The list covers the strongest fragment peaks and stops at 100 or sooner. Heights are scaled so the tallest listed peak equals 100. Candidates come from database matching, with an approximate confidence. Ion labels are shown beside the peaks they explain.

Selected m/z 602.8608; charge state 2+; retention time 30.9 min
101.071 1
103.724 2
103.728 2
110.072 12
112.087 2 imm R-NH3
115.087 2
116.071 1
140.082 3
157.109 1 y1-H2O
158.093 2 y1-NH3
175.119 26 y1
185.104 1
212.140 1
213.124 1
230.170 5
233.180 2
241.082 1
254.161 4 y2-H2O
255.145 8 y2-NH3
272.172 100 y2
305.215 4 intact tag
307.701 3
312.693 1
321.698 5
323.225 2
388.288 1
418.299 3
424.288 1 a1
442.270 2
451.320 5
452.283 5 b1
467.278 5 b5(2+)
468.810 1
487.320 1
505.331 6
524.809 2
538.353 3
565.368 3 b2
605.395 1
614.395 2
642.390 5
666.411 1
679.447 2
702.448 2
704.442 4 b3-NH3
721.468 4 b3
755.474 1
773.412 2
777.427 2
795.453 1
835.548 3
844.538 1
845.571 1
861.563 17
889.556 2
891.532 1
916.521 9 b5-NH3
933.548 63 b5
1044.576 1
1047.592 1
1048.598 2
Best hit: (tmtpro)-FIRPDPR (0.85)
Monoisotopic mass: 1203.7049 Da; Mass error: +1.8 ppm; Share of listed intensity explained: 67%; Taxon: Homo sapiens; Measured neutral mass: 1203.707 Da

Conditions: The sample: organism: Homo sapiens; influenza A virus; strain: A549; material: cells; fraction: F13. The protease here was trypsin. Ions fragmented via HCD.